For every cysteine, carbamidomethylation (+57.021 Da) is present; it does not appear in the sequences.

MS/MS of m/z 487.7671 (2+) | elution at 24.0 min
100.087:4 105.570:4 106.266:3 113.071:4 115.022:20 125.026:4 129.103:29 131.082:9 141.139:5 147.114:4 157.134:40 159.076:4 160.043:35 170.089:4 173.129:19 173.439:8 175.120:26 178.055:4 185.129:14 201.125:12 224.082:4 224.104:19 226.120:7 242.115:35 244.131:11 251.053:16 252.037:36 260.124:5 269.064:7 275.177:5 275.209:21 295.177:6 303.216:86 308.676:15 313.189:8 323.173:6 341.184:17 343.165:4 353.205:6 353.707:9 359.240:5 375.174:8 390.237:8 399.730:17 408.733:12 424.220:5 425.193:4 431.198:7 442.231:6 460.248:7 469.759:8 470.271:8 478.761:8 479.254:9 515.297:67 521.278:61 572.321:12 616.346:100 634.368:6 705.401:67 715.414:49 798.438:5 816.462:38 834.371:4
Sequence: GTTVTPDKR (confidence 99%)
Elemental formula: C40H71N13O15 | Monoisotopic mass: 973.5193 Da | Error: +0.4 ppm | Explained intensity: 50% | Bonds covered: 6 of 8 | Taxon: Homo sapiens | Order taken from the database: G1-T2, P6-D7
Fragment assignments:
131.082 → a2
159.076 → b2
173.129 → internal-TV-CO
175.120 → y1
201.125 → internal-TV
242.115 → b3-H2O
244.131 → internal-DK
260.124 → b3
303.216 → y2
308.676 → y5++
341.184 → b4-H2O
399.730 → y7-H2O++
408.733 → y7++
442.231 → b5-H2O
460.248 → b5
478.761 → precursor-H2O++
479.254 → precursor-NH3++
515.297 → y4
616.346 → y5
715.414 → y6
816.462 → y7

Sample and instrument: The sample is from Homo sapiens. Experimental condition: strain: Huh7.5; material: hepatoma cells; treatment: transfected with eYFP-ATZ; extract: GFP-Trap pull-down of eYFP-ATZ. Digestion enzyme: trypsin. Tandem mass spectra were obtained by HCD.